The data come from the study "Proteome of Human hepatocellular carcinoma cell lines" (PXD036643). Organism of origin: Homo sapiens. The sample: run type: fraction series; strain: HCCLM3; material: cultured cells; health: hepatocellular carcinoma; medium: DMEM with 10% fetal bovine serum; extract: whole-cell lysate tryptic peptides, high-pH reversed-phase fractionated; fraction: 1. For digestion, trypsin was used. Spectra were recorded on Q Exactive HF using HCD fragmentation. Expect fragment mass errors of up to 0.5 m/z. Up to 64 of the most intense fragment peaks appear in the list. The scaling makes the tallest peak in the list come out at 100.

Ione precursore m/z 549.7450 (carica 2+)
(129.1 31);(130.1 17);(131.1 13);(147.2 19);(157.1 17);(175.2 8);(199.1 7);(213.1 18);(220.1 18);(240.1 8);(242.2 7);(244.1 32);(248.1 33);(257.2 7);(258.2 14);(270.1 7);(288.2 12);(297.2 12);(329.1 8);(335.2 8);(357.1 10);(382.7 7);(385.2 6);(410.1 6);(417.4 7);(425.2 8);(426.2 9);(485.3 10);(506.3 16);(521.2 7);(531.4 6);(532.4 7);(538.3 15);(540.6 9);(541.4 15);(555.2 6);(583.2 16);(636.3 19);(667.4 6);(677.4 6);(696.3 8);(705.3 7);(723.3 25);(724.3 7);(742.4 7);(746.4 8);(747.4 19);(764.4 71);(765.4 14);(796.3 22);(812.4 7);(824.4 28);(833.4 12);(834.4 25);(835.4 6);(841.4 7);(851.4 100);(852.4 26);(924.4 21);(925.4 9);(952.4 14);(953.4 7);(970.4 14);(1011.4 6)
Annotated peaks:
147.2: y1 +K
667.4: y5
764.4: y6 +P
382.7: y6^2
851.4: y7 +S
426.2: y7^2
1011.4: y8 +C[+57.0215]
506.3: y8^2
248.1: b2 +SC[+57.0215]
335.2: b3 +S
583.2: b5 +PE[+21.9819]
696.3: b6 +L
824.4: b7 +Q
952.4: b8 +Q
129.1: y1-H2O
257.2: y2-H2O
258.2: y2-NH3
385.2: y3-H2O
746.4: y6-H2O
747.4: y6-NH3
833.4: y7-H2O
834.4: y7-NH3
417.4: y7-H2O^2
220.1: a2
555.2: a5
796.3: a7
924.4: a8
765.4: y6 isotope
835.4: y7-NH3 isotope
852.4: y7 isotope
953.4: b8 isotope
First choice: SC[+57.0215]SPELQQK and a sodium ion in place of a proton (+21.982 Da), position not fixed by the fragments - 90%
From protein: Carbonyl reductase [NADPH] 1 (CBR1, P16152); Position in protein: 149-157; Precursor neutral mass: 1097.475 Da